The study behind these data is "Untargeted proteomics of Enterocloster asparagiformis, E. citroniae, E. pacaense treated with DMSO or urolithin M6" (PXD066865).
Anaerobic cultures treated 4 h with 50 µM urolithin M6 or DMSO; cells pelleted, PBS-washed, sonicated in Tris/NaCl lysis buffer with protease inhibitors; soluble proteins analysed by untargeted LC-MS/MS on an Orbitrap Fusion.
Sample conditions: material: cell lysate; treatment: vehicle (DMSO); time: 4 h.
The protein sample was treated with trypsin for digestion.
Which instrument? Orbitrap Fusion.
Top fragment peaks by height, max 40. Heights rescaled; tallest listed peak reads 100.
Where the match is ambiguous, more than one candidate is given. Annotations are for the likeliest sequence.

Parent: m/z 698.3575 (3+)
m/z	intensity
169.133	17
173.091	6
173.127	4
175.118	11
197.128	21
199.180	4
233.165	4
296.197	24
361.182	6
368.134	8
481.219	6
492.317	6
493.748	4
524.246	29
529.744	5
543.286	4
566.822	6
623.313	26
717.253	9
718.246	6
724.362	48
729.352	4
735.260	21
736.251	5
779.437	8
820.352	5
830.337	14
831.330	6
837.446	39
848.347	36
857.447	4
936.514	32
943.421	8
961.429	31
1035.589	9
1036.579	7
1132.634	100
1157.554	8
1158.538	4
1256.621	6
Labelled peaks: y10 (1132.634), y6 (724.362), y7 (837.446), b8 (848.347), y8 (936.514), b9 (961.429), y4 (524.246), y5 (623.313), int(PVV) (296.197), int(PV) (197.128), b7 (735.260), int(PV-CO) (169.133), b8-H2O (830.337), y1 (175.118), b7-H2O (717.253), y9 (1035.589), b9-H2O (943.421), b11 (1157.554), y3 (361.182), y10(2+) (566.822), b2 (173.091), b12 (1256.621), a8 (820.352)
Match: TADQGDM[+15.9949]IIPVVITVYADR (99%)
Elemental formula: C91H149N23O31S
Monoisotopic mass: 2092.0511 Da
Mass error: -0.2 ppm
Residues whose order the peaks leave open: T1-A2, D3-M7, A17-D18